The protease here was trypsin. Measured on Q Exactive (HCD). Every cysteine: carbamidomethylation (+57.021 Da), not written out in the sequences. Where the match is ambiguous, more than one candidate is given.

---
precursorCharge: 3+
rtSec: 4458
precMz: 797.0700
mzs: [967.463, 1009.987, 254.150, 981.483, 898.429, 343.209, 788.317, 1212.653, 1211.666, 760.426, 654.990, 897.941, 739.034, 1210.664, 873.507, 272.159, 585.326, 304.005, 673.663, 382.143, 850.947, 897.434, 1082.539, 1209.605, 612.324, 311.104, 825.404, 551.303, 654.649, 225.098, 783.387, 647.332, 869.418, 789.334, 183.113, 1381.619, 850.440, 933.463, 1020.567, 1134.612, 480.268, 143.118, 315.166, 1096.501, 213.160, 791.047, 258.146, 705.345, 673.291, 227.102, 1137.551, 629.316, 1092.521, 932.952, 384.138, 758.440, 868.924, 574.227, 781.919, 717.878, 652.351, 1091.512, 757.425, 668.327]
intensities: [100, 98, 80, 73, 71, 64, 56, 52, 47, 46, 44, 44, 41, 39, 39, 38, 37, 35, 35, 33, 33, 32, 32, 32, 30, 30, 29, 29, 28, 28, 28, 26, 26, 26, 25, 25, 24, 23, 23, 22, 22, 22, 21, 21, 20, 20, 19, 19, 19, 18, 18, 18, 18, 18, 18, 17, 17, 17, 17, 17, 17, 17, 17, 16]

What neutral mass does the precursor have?
Neutral mass: 2388.188 Da; formula: (m/z − 1.00728) × 3.

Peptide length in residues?
25 residues in total.

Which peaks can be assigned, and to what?
y3 +PAR (343.209) | y4 +H (480.268) | y5 +A (551.303) | y6 +T (652.351) | y7 +M (783.387) | y8 +D (898.429) | y10 +AL (1082.539) | y16 2+ (825.404) | y17 2+ +S (868.924) | y18 2+ +G (897.434) | y19 2+ +A (932.952) | y20 2+ +P (981.483) | y21 2+ +G (1009.987) | b3 +LSA (272.159) | b2-H2O (183.113) | b3-H2O (254.150) | int. SAV (258.146) | int. SAVG (315.166) | y17 2+ M+1 (869.418) | y18 2+ M+1 (897.941)

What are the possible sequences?
1. LSAVGPAGSGGPNLEALDMTAHPAR [99%]